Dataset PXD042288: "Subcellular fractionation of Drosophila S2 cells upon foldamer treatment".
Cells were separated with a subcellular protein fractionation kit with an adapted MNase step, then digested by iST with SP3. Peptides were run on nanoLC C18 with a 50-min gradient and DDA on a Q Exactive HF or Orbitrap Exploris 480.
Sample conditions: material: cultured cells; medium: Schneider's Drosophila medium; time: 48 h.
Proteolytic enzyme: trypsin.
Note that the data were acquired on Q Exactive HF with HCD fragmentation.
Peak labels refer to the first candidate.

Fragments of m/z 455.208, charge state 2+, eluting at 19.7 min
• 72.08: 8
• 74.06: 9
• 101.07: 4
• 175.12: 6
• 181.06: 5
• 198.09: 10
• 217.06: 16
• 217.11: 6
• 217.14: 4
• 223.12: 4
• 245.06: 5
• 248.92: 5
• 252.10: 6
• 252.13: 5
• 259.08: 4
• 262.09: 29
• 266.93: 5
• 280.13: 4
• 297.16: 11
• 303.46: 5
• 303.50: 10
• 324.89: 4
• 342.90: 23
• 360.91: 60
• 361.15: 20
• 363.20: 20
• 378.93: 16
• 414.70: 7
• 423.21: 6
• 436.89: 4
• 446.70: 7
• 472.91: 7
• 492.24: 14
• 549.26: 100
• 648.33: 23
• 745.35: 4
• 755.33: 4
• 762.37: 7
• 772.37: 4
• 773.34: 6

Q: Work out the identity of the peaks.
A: [(175.12, "y1"), (363.20, "y3"), (492.24, "y4"), (549.26, "y5"), (648.33, "y6"), (762.37, "y7"), (262.09, "b2"), (361.15, "b3"), (745.35, "y7-NH3"), (198.09, "b2-CH4SO"), (245.06, "b2-NH3"), (297.16, "b3-CH4SO"), (423.21, "p-CH4SO^2"), (446.70, "p-NH3^2"), (72.08, "immonium V"), (74.06, "immonium T")]

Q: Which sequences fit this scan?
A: M[Oxidation]NVGETSR (99%)